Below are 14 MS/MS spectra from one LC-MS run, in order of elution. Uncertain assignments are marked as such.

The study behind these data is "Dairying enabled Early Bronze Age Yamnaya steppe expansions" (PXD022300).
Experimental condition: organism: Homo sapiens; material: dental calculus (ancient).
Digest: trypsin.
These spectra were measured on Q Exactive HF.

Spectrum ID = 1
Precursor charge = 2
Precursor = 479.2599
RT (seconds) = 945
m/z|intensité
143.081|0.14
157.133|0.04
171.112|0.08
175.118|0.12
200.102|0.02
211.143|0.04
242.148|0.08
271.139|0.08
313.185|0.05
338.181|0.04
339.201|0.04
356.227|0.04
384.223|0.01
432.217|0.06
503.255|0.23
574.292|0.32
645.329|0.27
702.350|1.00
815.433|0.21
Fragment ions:
* 175.118 = y1
* 242.148 = b2
* 271.139 = internal QAA
* 313.185 = b3
* 356.227 = a4
* 384.223 = b4
* 432.217 = y3
* 503.255 = y4
* 574.292 = y5
* 645.329 = y6
What it could be: {"LQAAAAEQR": "strong, 95%"}
Precursor error: +1.4 ppm | Share of listed intensity explained: 44%

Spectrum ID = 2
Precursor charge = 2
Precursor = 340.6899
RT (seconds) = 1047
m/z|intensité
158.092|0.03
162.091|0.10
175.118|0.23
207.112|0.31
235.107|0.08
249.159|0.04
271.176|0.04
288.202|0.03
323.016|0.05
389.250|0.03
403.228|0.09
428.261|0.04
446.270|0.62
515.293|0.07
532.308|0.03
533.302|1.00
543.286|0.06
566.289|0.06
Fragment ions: none made
What it could be: unassigned

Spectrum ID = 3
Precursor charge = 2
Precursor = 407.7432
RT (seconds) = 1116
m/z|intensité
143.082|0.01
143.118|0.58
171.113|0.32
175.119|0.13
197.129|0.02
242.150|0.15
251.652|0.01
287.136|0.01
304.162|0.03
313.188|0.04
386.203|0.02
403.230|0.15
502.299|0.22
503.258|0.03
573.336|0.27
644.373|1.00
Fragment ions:
* 143.082 = internal AA
* 143.118 = a2
* 171.113 = b2
* 175.119 = y1
* 242.150 = b3
* 251.652 = y4(2+)
* 287.136 = y2-NH3
* 304.162 = y2
* 313.188 = b4
* 386.203 = y3-NH3
* 403.230 = y3
* 502.299 = y4
* 573.336 = y5
* 644.373 = y6
What it could be: {"AVAAVVER": "strong, 95%"}
Precursor error: +1.2 ppm | Share of listed intensity explained: 98%

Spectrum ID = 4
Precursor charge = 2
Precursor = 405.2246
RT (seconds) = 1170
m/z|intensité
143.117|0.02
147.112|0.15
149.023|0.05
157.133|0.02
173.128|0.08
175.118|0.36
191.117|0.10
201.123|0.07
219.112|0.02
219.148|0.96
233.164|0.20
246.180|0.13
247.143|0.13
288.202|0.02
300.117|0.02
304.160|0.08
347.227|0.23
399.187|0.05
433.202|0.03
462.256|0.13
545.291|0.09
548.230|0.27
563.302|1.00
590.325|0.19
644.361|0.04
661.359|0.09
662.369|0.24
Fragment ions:
* 147.112 = y1
* 173.128 = internal VT-CO
* 201.123 = internal VT
* 219.148 = a2
* 246.180 = y2
* 247.143 = b2
* 347.227 = y3
* 462.256 = y4
* 545.291 = y5-H2O
* 563.302 = y5
* 644.361 = y6-H2O
* 662.369 = y6
What it could be: {"FVTDTVK": "very strong, 98%"}
Precursor error: +1.9 ppm | Share of listed intensity explained: 68%

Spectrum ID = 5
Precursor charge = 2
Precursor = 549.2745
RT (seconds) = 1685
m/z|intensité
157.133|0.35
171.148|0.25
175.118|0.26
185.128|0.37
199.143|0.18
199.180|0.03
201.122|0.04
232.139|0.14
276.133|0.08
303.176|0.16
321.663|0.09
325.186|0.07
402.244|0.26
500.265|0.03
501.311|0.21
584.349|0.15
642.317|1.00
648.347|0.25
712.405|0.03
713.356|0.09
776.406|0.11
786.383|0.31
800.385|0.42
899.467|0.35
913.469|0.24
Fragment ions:
* 175.118 = y1
* 232.139 = y2
* 303.176 = y3
* 402.244 = y4
* 501.311 = y5
* 584.349 = y6-CH4SO
* 648.347 = y6
* 712.405 = y7-CH4SO
* 776.406 = y7
What it could be: {"SSFQM(ox)VVAGR": "very strong, 99%"}
Precursor error: +0.8 ppm | Share of listed intensity explained: 29%

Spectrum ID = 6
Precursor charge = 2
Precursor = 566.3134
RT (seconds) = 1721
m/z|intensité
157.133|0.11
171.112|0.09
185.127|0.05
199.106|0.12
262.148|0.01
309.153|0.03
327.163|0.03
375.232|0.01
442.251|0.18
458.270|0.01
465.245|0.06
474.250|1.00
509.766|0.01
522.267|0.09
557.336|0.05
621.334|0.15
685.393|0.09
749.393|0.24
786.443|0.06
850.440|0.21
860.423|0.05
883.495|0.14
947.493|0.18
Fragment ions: none made
What it could be: not identified

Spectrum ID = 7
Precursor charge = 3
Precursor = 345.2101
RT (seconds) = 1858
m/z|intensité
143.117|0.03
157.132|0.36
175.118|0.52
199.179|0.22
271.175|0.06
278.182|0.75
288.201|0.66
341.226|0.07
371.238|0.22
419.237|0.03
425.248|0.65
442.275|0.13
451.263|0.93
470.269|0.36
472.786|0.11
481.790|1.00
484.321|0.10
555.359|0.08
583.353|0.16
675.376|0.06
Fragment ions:
* 157.132 = a2
* 175.118 = y1
* 271.175 = y2-NH3
* 288.201 = y2
* 341.226 = b3
* 425.248 = y6(2+)
* 442.275 = a4
* 451.263 = y3
* 470.269 = b4
* 472.786 = y7-H2O(2+)
* 481.790 = y7(2+)
* 555.359 = a5
* 583.353 = b5
* 675.376 = y5-H2O
What it could be: {"ALREIYLR": "very strong, 99%"}
Precursor error: +0.4 ppm | Share of listed intensity explained: 79%

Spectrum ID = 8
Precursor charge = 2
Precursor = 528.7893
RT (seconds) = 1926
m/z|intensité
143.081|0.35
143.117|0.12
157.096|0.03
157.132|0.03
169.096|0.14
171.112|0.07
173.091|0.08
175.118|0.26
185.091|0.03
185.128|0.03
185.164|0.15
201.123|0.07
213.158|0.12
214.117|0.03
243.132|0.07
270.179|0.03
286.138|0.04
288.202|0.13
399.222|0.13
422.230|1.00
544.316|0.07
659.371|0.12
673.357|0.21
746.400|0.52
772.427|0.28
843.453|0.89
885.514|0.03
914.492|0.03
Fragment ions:
* 143.081 = b2
* 157.096 = internal PS-CO
* 169.096 = internal AP
* 175.118 = y1
* 185.091 = internal PS
* 214.117 = b3
* 243.132 = internal EL
* 288.202 = y2
* 422.230 = y7(2+)
* 659.371 = y5
* 746.400 = y6
* 843.453 = y7
* 914.492 = y8
What it could be: {"AAAPSELELR": "strong, 95%"}
Precursor error: +2.8 ppm | Share of listed intensity explained: 71%

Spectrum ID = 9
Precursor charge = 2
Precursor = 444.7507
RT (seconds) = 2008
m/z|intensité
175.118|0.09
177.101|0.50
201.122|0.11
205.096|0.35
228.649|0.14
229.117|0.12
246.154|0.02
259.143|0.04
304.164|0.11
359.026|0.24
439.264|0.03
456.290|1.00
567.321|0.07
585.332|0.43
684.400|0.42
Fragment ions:
* 175.118 = y1
* 177.101 = a2
* 201.122 = internal VE-CO
* 205.096 = b2
* 228.649 = y4(2+)
* 229.117 = internal VE
* 246.154 = y2
* 304.164 = b3
* 439.264 = y4-NH3
* 456.290 = y4
* 567.321 = y5-H2O
* 585.332 = y5
* 684.400 = y6
What it could be: {"GFVEPIAR": "strong, 85%"}
Precursor error: +0.4 ppm | Share of listed intensity explained: 93%

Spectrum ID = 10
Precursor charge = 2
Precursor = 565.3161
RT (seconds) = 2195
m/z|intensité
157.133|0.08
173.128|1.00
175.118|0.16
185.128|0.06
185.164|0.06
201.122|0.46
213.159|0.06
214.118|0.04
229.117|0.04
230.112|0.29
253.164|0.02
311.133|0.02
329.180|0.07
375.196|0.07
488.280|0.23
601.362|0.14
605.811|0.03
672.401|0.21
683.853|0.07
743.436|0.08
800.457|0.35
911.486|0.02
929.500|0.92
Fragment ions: none made
What it could be: no reliable match

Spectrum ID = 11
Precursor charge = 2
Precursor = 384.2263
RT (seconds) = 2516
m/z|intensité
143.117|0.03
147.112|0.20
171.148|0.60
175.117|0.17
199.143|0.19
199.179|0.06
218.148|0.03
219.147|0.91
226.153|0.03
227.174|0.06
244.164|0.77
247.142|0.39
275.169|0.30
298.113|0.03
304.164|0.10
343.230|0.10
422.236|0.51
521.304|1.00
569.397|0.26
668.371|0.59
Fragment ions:
* 147.112 = y1
* 218.148 = y2
* 219.147 = a2
* 247.142 = b2
* 275.169 = y3
* 304.164 = internal VFG
* 422.236 = y4
* 521.304 = y5
* 668.371 = y6
What it could be: {"VFVFGAK": "very strong, 98%"}
Precursor error: +0.4 ppm | Share of listed intensity explained: 64%

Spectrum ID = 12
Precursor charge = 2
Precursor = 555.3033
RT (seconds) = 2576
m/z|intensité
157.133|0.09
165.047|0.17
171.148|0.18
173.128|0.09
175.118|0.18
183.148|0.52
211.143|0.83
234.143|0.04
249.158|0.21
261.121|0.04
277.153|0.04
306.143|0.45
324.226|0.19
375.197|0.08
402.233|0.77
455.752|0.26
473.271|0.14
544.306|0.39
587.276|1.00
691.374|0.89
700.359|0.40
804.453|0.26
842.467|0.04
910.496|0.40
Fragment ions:
* 234.143 = y2
* 306.143 = b3
* 402.233 = y4
* 473.271 = y5
* 544.306 = y6
* 691.374 = y7
* 804.453 = y8
What it could be: {"AAYLFAAPASK": "very strong, 98%"}
Precursor error: +0.3 ppm | Share of listed intensity explained: 39%
Likely also present: VVPIIPDEAR [z=2] - y1 175.118, y3 375.197, y5 587.276, y6 700.359, y8 910.496

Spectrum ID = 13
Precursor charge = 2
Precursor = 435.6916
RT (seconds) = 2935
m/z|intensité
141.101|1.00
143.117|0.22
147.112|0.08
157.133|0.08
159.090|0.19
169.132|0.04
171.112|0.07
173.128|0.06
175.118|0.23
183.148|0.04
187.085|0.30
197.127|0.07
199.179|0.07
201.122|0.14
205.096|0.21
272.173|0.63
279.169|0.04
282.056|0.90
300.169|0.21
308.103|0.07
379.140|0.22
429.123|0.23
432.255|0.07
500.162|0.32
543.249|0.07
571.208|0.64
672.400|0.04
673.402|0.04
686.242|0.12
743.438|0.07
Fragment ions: none made
What it could be: not identified

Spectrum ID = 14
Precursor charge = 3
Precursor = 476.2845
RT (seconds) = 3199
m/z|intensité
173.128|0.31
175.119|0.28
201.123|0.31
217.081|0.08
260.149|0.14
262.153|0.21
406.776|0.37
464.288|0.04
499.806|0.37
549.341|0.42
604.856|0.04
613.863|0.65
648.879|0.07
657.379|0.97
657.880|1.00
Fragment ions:
* 173.128 = a2
* 175.119 = y1
* 201.123 = b2
* 217.081 = internal SE
* 406.776 = y7(2+)
* 464.288 = y8(2+)
* 499.806 = y9(2+)
* 549.341 = y10(2+)
* 604.856 = y11-H2O(2+)
* 613.863 = y11(2+)
* 657.379 = y12(2+)
* 657.880 = y12(2+) 13C
What it could be: {"LSEVADLIVVGRR": "very strong, 99%"}
Precursor error: +0.9 ppm | Share of listed intensity explained: 92%